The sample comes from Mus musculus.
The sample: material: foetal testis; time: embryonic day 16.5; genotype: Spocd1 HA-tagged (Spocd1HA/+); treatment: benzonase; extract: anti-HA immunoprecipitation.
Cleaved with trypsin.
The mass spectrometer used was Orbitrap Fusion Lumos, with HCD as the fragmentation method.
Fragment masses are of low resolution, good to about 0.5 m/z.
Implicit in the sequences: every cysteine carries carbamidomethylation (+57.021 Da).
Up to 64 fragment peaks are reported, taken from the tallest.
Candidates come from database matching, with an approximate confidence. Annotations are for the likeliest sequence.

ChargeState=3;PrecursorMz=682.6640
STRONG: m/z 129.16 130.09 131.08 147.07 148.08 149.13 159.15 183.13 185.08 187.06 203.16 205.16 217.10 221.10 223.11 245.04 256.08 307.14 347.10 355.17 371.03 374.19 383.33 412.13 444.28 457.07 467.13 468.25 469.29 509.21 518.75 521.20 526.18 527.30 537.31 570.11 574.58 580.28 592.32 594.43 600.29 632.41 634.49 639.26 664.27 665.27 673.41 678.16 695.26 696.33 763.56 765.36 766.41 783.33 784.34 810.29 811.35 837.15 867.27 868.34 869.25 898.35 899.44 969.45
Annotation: {"y(1)": 147.07, "Imm-W": 159.15, "y(2)": 307.14, "b(4)": 412.13, "y(3)": 467.13, "b(5)-NH3": 509.21, "b(5)": 526.18, "y(4)": 580.28, "y(10)^2+": 632.41, "b(6)": 639.26, "y(5)": 695.26, "b(8)-H2O": 765.36, "b(8)": 783.33, "y(6)": 810.29, "y(6) iso1": 811.35, "y(7)": 867.27, "y(7) iso1": 868.34}
Best match: IGIQNLGSPLWGDDICCK (high)
Chemical formula: C88H140N24O28S2 | Theoretical neutral mass: 2044.9710 Da | Bonds covered: 11 of 17 | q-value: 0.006 | Source protein: Elongator complex protein 4 (Elp4, Q9ER73) | Protein positions: 253-270 | Taxon: Mus musculus | Measured neutral mass: 2044.970 Da | Order not fixed by the main ion series: I1-Q4, G7-S8, P9-W11